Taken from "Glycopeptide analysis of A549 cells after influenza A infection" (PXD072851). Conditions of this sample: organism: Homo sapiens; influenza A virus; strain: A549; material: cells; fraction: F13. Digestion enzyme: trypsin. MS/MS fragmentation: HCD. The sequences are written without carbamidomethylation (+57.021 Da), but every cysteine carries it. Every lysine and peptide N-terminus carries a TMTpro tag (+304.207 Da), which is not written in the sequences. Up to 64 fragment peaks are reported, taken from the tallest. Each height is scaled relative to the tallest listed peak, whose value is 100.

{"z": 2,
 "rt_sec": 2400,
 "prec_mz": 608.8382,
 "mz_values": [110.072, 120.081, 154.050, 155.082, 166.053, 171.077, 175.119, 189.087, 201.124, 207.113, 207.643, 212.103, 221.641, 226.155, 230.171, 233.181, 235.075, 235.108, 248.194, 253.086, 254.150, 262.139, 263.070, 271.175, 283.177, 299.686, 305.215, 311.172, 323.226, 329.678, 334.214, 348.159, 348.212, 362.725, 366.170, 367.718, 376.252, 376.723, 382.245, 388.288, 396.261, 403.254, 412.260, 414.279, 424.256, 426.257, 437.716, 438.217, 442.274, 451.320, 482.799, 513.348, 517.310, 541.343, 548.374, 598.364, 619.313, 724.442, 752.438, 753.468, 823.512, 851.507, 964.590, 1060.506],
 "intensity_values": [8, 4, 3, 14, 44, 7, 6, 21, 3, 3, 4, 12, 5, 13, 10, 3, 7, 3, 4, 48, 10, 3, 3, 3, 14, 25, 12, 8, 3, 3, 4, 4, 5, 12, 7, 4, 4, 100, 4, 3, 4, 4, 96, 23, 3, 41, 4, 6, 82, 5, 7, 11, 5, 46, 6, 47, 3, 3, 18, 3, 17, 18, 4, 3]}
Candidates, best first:
1) HVGPGVLSM(+15.99) | 99%
Modified residues: oxidation on M9 | Elemental formula: C47[13C]7H90N12[15N]2O15S | From protein: Peptidyl-prolyl cis-trans isomerase F, mitochondrial (PPIF, P30405) | Organism: Homo sapiens | Measured neutral mass: 1215.662 Da | Specificity: one end was not made by the enzyme
Marked peaks: 110.072: imm. H; 155.082: int(GP); 166.053: y1; 189.087: y2-CH4SO; 201.124: int(LS); 212.103: int(GPG); 235.075: y2-H2O; 253.086: y2; 254.150: int(VGP); 305.215: cleaved tag; 311.172: int(VGPG); 348.159: y3-H2O; 348.212: b4++; 366.170: y3; 367.718: b5-H2O++; 376.723: b5++; 414.279: a1; 426.257: b6++; 442.274: b1; 482.799: b7++; 513.348: a2; 517.310: b8-H2O++; 541.343: b2; 598.364: b3; 619.313: y6; 724.442: a5; 752.438: b5; 823.512: a6; 851.507: b6; 964.590: b7